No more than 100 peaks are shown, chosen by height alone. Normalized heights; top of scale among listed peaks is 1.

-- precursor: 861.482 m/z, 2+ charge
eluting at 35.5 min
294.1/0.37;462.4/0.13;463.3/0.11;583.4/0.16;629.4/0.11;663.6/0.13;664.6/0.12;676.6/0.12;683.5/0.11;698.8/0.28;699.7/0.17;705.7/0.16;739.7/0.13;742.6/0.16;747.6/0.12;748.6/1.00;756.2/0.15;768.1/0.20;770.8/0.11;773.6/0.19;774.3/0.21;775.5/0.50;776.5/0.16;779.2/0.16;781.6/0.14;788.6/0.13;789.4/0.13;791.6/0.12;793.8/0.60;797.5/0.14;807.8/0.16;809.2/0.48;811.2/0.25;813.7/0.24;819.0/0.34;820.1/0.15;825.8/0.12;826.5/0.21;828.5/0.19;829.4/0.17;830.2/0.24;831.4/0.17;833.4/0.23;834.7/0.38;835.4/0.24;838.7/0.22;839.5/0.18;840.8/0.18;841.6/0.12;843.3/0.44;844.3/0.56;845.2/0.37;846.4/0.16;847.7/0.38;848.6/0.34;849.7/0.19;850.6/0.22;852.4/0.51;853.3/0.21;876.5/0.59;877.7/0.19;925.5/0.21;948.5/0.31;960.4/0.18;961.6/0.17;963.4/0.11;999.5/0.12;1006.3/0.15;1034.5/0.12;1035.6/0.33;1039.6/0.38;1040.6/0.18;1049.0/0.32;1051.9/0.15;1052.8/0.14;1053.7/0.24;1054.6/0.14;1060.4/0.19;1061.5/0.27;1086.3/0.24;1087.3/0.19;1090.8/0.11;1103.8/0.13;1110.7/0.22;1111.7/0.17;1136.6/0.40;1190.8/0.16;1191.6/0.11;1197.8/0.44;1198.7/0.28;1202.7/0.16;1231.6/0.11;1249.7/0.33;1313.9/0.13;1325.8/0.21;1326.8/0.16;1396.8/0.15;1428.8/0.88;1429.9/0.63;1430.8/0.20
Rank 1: LIVAGASAYPRTIDFK [confident, 99%]
Share of listed intensity explained: 30% | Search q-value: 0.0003 | From protein: Serine hydroxymethyltransferase (glyA, P39148) | Position in protein: 166-181 | Order taken from the database: G5-A6, P10-I13, F15-K16
What each peak is: 294.1 -> y2 | 663.6 -> y12^2+ | 683.5 -> b8 | 748.6 -> y14^2+ | 828.5 -> b9-H2O | 852.4 -> precursor-H2O^2+ | 876.5 -> y7 | 877.7 -> y7 isotope | 925.5 -> b10-H2O | 1039.6 -> y8 | 1040.6 -> y8 isotope | 1110.7 -> y9 | 1111.7 -> y9 isotope | 1197.8 -> y10 | 1198.7 -> y10 isotope | 1313.9 -> b13 | 1325.8 -> y12 | 1326.8 -> y12 isotope | 1396.8 -> y13 | 1428.8 -> b14 | 1429.9 -> b14 isotope

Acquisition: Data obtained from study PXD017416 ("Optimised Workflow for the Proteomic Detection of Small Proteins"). The biological material was derived from Bacillus subtilis subsp. subtilis str. 168. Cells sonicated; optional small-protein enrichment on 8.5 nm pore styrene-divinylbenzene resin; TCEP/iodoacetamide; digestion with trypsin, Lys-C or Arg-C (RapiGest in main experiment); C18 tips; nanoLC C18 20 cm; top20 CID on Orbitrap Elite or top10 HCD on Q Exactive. Conditions of this sample: strain: 168 trp+; material: cells (intracellular proteins); extract: Lys-C digest; method: LTQ Orbitrap Elite, CID. Digestion: trypsin. Frag. method: CID. MS2 resolution: low (0.5 m/z tolerance).